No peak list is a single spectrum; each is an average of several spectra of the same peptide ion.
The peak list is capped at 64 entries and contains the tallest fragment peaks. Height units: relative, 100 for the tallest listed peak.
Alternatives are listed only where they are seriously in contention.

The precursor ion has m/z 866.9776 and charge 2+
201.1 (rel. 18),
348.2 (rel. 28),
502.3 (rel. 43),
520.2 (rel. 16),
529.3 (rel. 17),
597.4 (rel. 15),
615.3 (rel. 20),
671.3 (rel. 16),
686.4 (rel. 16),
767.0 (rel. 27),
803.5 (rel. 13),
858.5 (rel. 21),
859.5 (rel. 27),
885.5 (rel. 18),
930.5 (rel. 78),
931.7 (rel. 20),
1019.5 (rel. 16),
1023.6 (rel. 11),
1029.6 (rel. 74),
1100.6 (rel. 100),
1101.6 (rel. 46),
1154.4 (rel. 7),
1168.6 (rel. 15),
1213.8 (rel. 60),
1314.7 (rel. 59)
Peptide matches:
1) EAFATIAVAADKVDALK 99%
Molecular formula: C78H129N19O25; Matched intensity: 83%; Backbone bonds with an ion: 8 of 16
Annotated peaks:
201.1 (rel. 18) b2,
348.2 (rel. 28) b3,
502.3 (rel. 43) b5-H2O,
520.2 (rel. 16) b5,
529.3 (rel. 17) ?,
597.4 (rel. 15) ?,
615.3 (rel. 20) b6-H2O,
671.3 (rel. 16) ?,
686.4 (rel. 16) b7-H2O,
767.0 (rel. 27) y15²⁺,
803.5 (rel. 13) b8,
858.5 (rel. 21) ?,
859.5 (rel. 27) y8,
885.5 (rel. 18) ?,
930.5 (rel. 78) y9,
931.7 (rel. 20) y9+i,
1019.5 (rel. 16) ?,
1023.6 (rel. 11) ?,
1029.6 (rel. 74) y10,
1100.6 (rel. 100) y11,
1101.6 (rel. 46) y11+i,
1154.4 (rel. 7) ?,
1168.6 (rel. 15) ?,
1213.8 (rel. 60) y12,
1314.7 (rel. 59) y13

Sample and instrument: organism=Escherichia coli. Which fragmentation method? HCD. Fragment masses are of low resolution, good to about 0.5 m/z.